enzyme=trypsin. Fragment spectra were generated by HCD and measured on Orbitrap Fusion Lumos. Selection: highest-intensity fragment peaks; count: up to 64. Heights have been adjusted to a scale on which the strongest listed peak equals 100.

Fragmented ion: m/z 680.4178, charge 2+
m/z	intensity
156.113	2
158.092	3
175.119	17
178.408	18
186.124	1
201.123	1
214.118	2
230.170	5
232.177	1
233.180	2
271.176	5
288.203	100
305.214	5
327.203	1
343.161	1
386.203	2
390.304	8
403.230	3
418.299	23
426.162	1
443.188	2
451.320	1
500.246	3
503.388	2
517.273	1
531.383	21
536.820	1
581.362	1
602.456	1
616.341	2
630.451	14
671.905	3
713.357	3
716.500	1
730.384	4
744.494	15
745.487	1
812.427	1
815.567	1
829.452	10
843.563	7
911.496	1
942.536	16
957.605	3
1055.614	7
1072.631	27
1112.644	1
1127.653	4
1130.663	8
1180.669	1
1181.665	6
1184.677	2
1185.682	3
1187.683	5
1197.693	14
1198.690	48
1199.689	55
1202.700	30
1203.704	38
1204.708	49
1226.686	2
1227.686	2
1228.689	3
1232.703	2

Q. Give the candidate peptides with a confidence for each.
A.
#1 (+304.21)-LIVNVNDLR (confident, 99%)

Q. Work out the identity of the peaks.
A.
158.09	y_1-NH3
175.12	y_1
186.12	internal-VN-CO
214.12	internal-VN
271.18	y_2-NH3
288.20	y_2
305.21	whole tag
327.20	internal-IVN
343.16	internal-NDL
386.20	y_3-NH3
390.30	a_1
403.23	y_3
418.30	b_1
443.19	internal-NVND
500.25	y_4-NH3
503.39	a_2
517.27	y_4
531.38	b_2
602.46	a_3
616.34	y_5
630.45	b_3
671.91	parent-NH3 2+
713.36	y_6-NH3
716.50	a_4
730.38	y_6
744.49	b_4
812.43	y_7-NH3
815.57	a_5
829.45	y_7
843.56	b_5
942.54	y_8
957.61	b_6
1055.61	b_7-NH3
1072.63	b_7

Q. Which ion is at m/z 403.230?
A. The annotation at m/z 403.230 is y_3, which stands for the last 3 residues (DLR), charge 1+.

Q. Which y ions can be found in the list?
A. y1, y2, y3, y4, y5, y6, y7 and y8.

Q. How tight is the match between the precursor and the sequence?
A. Theoretical m/z 680.4176; mass error +0.3 ppm.